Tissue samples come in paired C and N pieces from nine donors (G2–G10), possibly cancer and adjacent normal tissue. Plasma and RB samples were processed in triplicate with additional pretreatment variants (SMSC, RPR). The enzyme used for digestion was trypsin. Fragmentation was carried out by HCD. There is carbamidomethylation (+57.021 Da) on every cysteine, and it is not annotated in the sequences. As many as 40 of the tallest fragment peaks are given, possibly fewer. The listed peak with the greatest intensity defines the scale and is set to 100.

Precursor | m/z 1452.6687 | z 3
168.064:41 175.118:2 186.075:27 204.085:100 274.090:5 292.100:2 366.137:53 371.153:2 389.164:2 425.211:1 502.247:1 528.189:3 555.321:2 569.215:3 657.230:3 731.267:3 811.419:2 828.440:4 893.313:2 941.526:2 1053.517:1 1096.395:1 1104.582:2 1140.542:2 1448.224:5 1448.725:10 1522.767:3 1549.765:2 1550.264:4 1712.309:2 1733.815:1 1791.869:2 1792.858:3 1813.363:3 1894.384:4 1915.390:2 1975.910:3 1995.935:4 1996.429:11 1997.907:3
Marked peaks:
mz,ion
175.12,y1 +R
425.21,y3 +SY
389.16,b4
502.25,b5 +I
828.44,b8 +LNV
941.53,b9 +L
1104.58,b10 +Y
371.15,b4-H2O
811.42,b8-NH3
168.06,ox HexNAc-2H2O
186.08,ox HexNAc-H2O
204.09,ox HexNAc
366.14,ox HexHexNAc
528.19,ox Hex2HexNAc
1448.22,Y1 2+
1549.77,Y2 2+
1448.73,Y1 2+ M+1
1550.26,Y2 2+ M+1
Proposed peptides:
1) SDSVILNVLYGPDAPTISPLNTSYR, glycosylated (about 1664 Da of glycan, composition uncertain) 90%
Measured neutral mass: 4354.984 Da